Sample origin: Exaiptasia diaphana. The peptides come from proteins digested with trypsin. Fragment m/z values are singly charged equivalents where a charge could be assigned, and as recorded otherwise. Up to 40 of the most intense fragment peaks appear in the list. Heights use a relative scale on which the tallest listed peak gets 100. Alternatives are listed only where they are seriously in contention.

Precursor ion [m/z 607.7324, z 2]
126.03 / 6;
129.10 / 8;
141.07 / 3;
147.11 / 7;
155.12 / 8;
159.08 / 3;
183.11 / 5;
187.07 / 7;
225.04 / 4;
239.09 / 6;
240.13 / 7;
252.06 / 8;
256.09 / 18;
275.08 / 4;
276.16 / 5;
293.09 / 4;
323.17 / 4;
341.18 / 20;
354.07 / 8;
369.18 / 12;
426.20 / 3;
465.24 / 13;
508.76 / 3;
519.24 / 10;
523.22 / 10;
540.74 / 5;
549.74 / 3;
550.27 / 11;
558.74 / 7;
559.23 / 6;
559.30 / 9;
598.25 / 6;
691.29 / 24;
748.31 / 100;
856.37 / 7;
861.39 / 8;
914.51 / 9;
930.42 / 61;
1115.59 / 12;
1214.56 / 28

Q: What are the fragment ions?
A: y1+ +K = 147.11, y2+ +E = 276.16, y5+ +GGE = 519.24, y7+ +GD = 691.29, y8+ +G = 748.31, y9+ +L = 861.39, b2+ +AD = 187.07, b3+ +S(ph) = 354.07, y1-H2O+ = 129.10, y10-H3PO4+ = 930.42, y11-H3PO4++ = 523.22, b3-H3PO4+ = 256.09, b4-H3PO4+ = 369.18, b5-H3PO4+ = 426.20, b7-H3PO4+ = 598.25, a2+ = 159.08, precursor-H3PO4++ = 558.74, precursor-H3PO4++ iso1 = 559.23

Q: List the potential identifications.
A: ADS(ph)LGGDGGEEK
Estimated probability: 0.99

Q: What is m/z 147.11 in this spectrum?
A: The signal at m/z 147.11 corresponds to y1+, namely the last residue (K), charge 1+.

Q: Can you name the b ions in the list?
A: b2 and b3.

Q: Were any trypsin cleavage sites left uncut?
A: Zero.

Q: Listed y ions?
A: y1, y2, y5, y7, y8 and y9.